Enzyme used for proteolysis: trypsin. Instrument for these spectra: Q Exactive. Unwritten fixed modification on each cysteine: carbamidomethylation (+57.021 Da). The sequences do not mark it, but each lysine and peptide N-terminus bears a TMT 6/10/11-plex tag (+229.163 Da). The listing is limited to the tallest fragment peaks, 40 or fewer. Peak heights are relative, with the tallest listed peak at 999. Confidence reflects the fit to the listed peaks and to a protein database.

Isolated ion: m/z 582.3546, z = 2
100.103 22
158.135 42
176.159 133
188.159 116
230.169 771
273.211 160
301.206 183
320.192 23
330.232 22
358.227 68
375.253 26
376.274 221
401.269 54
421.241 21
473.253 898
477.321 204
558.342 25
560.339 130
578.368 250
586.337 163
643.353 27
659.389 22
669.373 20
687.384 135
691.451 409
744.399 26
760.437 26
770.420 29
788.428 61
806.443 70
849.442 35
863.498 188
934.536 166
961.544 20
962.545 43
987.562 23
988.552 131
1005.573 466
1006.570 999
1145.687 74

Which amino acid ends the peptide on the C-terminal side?
K, lysine.

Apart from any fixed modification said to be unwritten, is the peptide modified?
Modifications to report: none.

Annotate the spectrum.
473.25 b3 | 230.17 whole tag | 691.45 y4 | 578.37 y3 | 376.27 y1 | 477.32 y2 | 863.50 y6 | 301.21 b1 | 586.34 b4 | 273.21 a1 | 687.38 b5 | 358.23 b2 | 788.43 b6 | 770.42 b6-H2O | 760.44 a6 | 558.34 a4 | 330.23 a2 | 659.39 a5 | 669.37 b5-H2O

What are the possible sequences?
{"AGDITTK": 0.99}